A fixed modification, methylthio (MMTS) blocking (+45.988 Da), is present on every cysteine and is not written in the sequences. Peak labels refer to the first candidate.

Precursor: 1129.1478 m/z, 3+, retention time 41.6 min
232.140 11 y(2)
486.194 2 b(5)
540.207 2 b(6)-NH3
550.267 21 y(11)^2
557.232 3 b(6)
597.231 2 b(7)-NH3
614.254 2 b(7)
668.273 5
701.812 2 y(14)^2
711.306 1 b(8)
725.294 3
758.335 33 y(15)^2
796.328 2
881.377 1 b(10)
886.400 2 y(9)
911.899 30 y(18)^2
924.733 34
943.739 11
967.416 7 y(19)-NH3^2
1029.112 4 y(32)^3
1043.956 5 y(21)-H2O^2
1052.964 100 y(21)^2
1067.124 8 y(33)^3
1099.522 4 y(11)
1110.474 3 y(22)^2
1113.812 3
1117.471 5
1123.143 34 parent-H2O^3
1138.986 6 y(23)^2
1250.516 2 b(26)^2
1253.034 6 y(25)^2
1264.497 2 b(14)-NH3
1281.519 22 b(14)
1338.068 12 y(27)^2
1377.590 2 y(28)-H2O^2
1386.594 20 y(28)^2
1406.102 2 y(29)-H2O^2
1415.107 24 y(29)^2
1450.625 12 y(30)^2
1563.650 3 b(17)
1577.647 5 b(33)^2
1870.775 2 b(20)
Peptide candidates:
  GENGQAGPP(+15.99)GPMGDPGQP(+15.99)GHP(+15.99)GMDGRP(+15.99)GAP(+15.99)GQDGR: very low, 35%
  another sequence or form: moderate, 65%

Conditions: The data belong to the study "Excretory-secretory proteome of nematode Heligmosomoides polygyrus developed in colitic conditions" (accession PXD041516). The sample is from Heligmosomoides polygyrus bakeri. The digestion used trypsin. Data acquired on LTQ Orbitrap Elite.